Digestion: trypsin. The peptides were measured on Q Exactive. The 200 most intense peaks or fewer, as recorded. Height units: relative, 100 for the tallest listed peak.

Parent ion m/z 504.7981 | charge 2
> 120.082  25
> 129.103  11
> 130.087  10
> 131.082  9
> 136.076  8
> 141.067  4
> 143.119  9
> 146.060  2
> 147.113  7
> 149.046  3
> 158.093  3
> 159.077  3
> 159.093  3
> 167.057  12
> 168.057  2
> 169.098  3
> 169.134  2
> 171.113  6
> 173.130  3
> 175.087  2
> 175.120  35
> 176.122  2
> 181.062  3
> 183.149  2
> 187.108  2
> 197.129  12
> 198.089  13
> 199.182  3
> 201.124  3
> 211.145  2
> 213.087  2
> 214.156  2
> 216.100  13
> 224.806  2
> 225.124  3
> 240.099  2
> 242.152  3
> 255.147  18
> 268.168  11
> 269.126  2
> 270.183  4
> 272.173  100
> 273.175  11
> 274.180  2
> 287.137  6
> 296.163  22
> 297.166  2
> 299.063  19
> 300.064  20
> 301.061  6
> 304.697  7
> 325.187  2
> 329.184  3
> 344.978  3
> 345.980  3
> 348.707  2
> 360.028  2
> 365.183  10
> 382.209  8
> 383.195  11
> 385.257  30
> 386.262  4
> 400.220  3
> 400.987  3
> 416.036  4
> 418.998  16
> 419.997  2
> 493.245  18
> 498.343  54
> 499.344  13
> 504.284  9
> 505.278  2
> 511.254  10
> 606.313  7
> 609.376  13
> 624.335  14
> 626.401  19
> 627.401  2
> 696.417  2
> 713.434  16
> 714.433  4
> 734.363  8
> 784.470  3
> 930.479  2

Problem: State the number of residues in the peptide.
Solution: 9 amino acid residues.

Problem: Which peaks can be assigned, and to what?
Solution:
175.120,y1 +R
272.173,y2 +P
385.257,y3 +I
498.343,y4 +L
626.401,y5 +Q
713.434,y6 +S
784.470,y7 +A
225.124,b2 +[Gln->pyro-Glu]-QL
296.163,b3 +A
383.195,b4 +S
511.254,b5 +Q
624.335,b6 +L
158.093,y1-17
255.147,y2-17
609.376,y5-17
348.707,y6-17^2
365.183,b4-18
493.245,b5-18
197.129,a2
268.168,a3
131.082,internal AS-28
141.067,internal AS-18
159.077,internal AS
183.149,internal IP-28
198.089,internal SQ-18
211.145,internal IP
214.156,internal QL-28
216.100,internal SQ
242.152,internal QL
269.126,internal ASQ-18
287.137,internal ASQ
329.184,internal SQL
400.220,internal LASQ
176.122,y1 iso1
273.175,y2 iso1
274.180,y2 iso2
297.166,b3 iso1
386.262,y3 iso1
499.344,y4 iso1
627.401,y5 iso1
714.433,y6 iso1

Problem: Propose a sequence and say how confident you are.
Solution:
1) [Gln->pyro-Glu]-QLASQLIPR (prob. 0.99)

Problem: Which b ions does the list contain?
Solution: b2, b3, b4, b5 and b6.

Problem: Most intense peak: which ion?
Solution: The peak at m/z 272.173 is assigned to y2, which represents the last 2 residues (PR), charge 1+.